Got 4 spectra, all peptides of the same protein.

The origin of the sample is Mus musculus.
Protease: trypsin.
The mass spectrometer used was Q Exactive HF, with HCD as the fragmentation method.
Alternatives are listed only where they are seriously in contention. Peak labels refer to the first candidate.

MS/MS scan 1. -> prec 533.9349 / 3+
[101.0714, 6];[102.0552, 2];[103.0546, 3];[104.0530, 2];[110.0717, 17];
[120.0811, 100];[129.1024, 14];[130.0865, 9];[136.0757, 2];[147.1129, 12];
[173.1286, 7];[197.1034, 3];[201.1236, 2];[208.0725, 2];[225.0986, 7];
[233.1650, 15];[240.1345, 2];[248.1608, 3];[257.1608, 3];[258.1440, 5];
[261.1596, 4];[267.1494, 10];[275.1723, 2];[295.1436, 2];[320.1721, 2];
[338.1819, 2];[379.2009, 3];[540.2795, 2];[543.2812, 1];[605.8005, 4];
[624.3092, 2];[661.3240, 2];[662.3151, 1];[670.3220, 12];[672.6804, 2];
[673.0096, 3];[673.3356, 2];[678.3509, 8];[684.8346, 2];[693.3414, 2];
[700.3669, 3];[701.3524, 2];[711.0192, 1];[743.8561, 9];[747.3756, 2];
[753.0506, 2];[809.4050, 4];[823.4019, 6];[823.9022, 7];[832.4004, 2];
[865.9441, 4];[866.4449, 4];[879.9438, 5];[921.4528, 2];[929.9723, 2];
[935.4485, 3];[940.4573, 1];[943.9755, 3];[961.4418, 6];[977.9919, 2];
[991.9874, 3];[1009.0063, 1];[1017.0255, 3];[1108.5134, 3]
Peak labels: imm. E (102.0552); imm. M (104.0530); imm. F (120.0811); y(1)-H2O+ (129.1024); y(1)-NH3+ (130.0865); y(1)+ (147.1129); a(2)+ (233.1650); y(2)+ (248.1608); b(2)+ (261.1596); y(3)+ (379.2009); y(10)++ (540.2795); y(11)++ (605.8005); y(6)-NH3+ (661.3240); y(12)++ (670.3220); y(6)+ (678.3509); y(13)++ (743.8561)
Interpretation: LFEMTRSGAIDMTK
Conf.: 99%

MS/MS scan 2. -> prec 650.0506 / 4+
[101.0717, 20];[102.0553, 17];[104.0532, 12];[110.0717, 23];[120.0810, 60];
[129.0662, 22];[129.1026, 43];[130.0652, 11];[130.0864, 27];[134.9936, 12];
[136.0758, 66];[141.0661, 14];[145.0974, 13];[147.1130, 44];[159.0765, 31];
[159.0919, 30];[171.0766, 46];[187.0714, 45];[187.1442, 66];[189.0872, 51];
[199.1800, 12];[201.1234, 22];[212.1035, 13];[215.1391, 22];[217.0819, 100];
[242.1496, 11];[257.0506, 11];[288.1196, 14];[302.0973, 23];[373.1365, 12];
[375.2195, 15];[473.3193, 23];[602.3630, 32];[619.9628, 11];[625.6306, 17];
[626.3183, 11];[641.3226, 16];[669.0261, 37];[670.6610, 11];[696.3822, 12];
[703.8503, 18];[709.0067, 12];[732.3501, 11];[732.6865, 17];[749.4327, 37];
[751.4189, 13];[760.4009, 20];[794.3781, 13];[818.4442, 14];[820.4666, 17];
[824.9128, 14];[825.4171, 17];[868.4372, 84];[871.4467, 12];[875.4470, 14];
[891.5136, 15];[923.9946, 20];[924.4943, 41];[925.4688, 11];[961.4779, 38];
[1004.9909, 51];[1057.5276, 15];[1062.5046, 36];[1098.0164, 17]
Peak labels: imm. E (102.0553); imm. F (120.0810); y(1)-H2O+ (129.1026); y(1)-NH3+ (130.0864); y(1)+ (147.1130); internal DA-CO (159.0765); imm. W (159.0919); internal DA (187.0714); a(2)+ (189.0872); b(2)+ (217.0819); b(3)+ (288.1196); internal DAD (302.0973); internal DADA (373.1365); y(6)++ (375.2195); y(4)+ (473.3193); y(5)+ (602.3630); y(16)+++ (641.3226); y(12)++ (703.8503); y(19)+++ (732.3501); y(19)+++ 13C (732.6865); y(6)+ (749.4327); y(13)++ (760.4009); y(21)+++ (794.3781); y(7)+ (820.4666); y(14)++ (824.9128); y(14)++ 13C (825.4171); y(15)++ (868.4372); y(8)+ (891.5136); y(16)++ (961.4779); y(17)++ (1004.9909); y(18)++ (1062.5046); y(19)++ (1098.0164)
Interpretation: TDADADSWSEIREDDAAFEARVK
Conf.: 99%

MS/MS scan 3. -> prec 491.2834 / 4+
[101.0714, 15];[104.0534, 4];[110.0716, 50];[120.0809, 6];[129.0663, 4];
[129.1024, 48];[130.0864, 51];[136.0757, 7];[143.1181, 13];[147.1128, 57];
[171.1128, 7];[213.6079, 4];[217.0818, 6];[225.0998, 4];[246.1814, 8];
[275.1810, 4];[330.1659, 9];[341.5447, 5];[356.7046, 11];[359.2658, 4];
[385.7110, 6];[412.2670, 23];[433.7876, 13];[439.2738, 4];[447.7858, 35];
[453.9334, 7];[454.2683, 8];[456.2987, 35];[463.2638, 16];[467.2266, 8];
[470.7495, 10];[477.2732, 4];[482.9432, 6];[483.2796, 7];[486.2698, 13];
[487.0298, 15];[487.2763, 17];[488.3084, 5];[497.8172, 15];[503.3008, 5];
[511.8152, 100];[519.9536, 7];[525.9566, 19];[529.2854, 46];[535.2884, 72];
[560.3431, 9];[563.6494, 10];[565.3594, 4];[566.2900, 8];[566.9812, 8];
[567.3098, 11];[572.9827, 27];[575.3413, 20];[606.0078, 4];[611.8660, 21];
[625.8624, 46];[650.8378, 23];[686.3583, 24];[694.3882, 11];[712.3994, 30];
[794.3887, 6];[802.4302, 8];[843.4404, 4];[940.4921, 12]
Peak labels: imm. Q (101.0714); imm. M (104.0534); imm. H (110.0716); y(1)-H2O+ (129.1024); y(1)-NH3+ (130.0864); internal GL-CO (143.1181); y(1)+ (147.1128); internal GL (171.1128); internal SE (217.0818); internal HS (225.0998); y(2)+ (246.1814); b(7)+++ (275.1810); internal SEL (330.1659); b(9)+++ (341.5447); y(6)++ (356.7046); y(3)+ (359.2658); b(7)++ (412.2670); b(8)-NH3++ (439.2738); b(8)++ (447.7858); b(12)+++ (463.2638); internal HSEL (467.2266); y(8)++ (470.7495); precursor-NH3++++ (487.0298); precursor-NH3++++ 13C (487.2763); y(4)+ (488.3084); b(9)-NH3++ (503.3008); b(9)++ (511.8152); b(14)+++ (535.2884); b(10)++ (560.3431); b(5)-NH3+ (565.3594); b(15)+++ (572.9827); y(5)+ (575.3413); b(16)+++ (606.0078); b(11)++ (625.8624); b(12)++ (694.3882); y(6)+ (712.3994); b(14)++ (802.4302); y(7)+ (843.4404); y(8)+ (940.4921)
Interpretation: RIRVGLQAQPMHSELVK
Conf.: 99%

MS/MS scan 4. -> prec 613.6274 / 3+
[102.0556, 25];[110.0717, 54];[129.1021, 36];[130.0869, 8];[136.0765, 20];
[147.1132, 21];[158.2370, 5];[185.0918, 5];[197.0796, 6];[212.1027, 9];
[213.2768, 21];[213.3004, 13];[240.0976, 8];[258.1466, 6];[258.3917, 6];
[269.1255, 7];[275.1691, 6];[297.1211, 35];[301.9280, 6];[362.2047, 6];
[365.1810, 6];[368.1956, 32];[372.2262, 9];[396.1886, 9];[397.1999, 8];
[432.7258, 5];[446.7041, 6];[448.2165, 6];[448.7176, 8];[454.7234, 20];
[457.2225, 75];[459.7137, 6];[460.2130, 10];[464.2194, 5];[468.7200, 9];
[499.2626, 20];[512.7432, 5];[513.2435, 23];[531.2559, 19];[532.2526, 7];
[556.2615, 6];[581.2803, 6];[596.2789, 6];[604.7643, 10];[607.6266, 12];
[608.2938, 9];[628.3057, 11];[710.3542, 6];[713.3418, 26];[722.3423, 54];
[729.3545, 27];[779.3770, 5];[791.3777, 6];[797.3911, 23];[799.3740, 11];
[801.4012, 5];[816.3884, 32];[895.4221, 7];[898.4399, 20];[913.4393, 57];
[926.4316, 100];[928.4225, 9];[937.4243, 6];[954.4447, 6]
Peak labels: imm. E (102.0556); imm. H (110.0717); y(1)-H2O+ (129.1021); y(1)-NH3+ (130.0869); y(1)+ (147.1132); internal PS (185.0918); a(3)+ (212.1027); b(3)+ (240.0976); y(2)-NH3+ (258.1466); a(4)+ (269.1255); y(2)+ (275.1691); b(4)+ (297.1211); y(3)+ (362.2047); y(6)++ (365.1810); a(5)+ (368.1956); b(5)+ (396.1886); y(8)-H2O++ (448.2165); y(8)++ (457.2225); y(4)+ (499.2626); y(9)-H2O++ (512.7432); y(10)-H2O++ (556.2615); precursor-H2O+++ (607.6266); y(5)+ (628.3057); b(8)+ (710.3542); y(13)-H2O++ (713.3418); y(13)++ (722.3423); y(6)+ (729.3545); b(9)-H2O+ (779.3770); y(15)-H2O++ (791.3777); b(9)+ (797.3911); y(7)+ (816.3884); y(8)-H2O+ (895.4221); a(10)+ (898.4399); y(8)+ (913.4393); b(10)+ (926.4316)
Interpretation: [Gln->pyro-Glu]-QGAGVTRGSEPSTEHSQK
Conf.: 99%

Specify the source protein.
Ankyrin-2 (Ank2, Q8C8R3).